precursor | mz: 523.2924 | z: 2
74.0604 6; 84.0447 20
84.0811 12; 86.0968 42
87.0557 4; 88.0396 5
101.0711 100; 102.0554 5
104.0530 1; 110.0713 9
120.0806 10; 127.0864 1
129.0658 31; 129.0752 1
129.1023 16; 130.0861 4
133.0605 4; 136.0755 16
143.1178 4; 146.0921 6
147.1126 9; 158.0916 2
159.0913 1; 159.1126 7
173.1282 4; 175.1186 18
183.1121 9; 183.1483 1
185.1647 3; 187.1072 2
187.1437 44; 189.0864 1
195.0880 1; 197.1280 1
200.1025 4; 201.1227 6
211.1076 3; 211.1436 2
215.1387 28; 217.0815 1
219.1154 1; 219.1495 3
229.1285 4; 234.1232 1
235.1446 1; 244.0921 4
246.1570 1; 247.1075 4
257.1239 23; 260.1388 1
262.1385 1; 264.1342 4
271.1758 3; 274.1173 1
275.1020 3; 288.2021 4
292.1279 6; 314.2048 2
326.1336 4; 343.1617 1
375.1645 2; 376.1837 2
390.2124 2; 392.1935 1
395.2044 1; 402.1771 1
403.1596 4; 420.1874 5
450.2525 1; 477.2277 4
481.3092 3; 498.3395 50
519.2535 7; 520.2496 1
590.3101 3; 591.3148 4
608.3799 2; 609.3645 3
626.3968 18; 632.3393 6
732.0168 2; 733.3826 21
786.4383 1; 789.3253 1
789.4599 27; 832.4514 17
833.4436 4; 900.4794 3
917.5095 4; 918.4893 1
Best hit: GAQYQPILR (prob. 99%)
Molecular formula: C47H76N14O13 | Calculated mass: 1044.5716 Da | Error: -1.3 ppm | Share of listed intensity explained: 55% | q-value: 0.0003 | Taxon: Homo sapiens | Neutral mass: 1044.570 Da | Order not fixed by the main ion series: G1-A2, P6-I7
Assigned peaks:
175.12 → y1
288.20 → y2
498.34 → y4
626.40 → y5
789.46 → y6
129.07 → b2
257.12 → b3
420.19 → b4
158.09 → y1-NH3
271.18 → y2-NH3
481.31 → y4-NH3
609.36 → y5-NH3
402.18 → b4-H2O
403.16 → b4-NH3
101.07 → a2
229.13 → a3
392.19 → a4
183.15 → PI-CO internal
200.10 → AQ internal
211.14 → PI internal
264.13 → QY-CO internal
292.13 → QY internal
84.04 → Imm-Q-NH3
86.10 → Imm-L/I
136.08 → Imm-Y

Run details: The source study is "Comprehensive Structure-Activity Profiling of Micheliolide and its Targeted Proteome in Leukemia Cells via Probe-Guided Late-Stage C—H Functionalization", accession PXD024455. Organism(s): Homo sapiens. Conditions of this sample: strain: M9-ENL1; material: cell lysate; extract: neutravidin pull-down with biotinylated micheliolide probe. Proteolysis was carried out with trypsin. Spectra were recorded on Q Exactive Plus using HCD fragmentation.